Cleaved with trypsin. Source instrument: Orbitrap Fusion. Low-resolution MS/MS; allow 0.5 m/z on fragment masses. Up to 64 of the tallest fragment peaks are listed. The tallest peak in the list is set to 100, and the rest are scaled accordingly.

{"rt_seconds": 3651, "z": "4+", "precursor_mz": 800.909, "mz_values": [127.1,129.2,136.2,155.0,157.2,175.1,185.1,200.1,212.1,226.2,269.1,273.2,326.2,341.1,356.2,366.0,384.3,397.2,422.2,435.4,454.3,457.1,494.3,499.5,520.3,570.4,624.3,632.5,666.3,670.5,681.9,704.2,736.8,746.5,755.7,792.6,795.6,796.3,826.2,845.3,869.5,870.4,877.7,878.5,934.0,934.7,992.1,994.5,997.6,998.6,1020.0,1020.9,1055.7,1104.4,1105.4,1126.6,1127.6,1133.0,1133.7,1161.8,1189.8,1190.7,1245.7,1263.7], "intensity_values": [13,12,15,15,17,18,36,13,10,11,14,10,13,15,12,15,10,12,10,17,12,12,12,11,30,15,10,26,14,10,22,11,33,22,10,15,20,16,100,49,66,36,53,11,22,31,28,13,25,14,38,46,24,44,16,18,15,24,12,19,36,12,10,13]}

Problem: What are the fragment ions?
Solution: {"136.2": "Imm-Y", "157.2": "a2", "175.1": "y1", "185.1": "b2", "356.2": "a4", "384.3": "b4", "435.4": "y7²⁺", "499.5": "y8²⁺", "520.3": "y4", "570.4": "b6", "632.5": "y10²⁺", "681.9": "y11²⁺", "704.2": "y18³⁺", "736.8": "y19³⁺", "746.5": "y12²⁺", "755.7": "y20³⁺", "826.2": "y23³⁺", "869.5": "y7", "870.4": "y7 isotope", "877.7": "y14²⁺", "934.0": "y15²⁺", "994.5": "b12", "997.6": "y8", "998.6": "y8 isotope", "1020.0": "y17²⁺", "1055.7": "y18²⁺", "1104.4": "y19²⁺", "1126.6": "y9", "1127.6": "y9 isotope", "1189.8": "y22²⁺", "1245.7": "y10-H2O", "1263.7": "y10"}

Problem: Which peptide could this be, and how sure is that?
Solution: LAAQGEVGPGGGPAGDLYVEVHEKPHDVFVR (confidence 99%)

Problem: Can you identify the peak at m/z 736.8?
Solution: The ion observed at m/z 736.8 is y19³⁺. It represents the last 19 residues (PAGDLYVEVHEKPHDVFVR), charge 3+.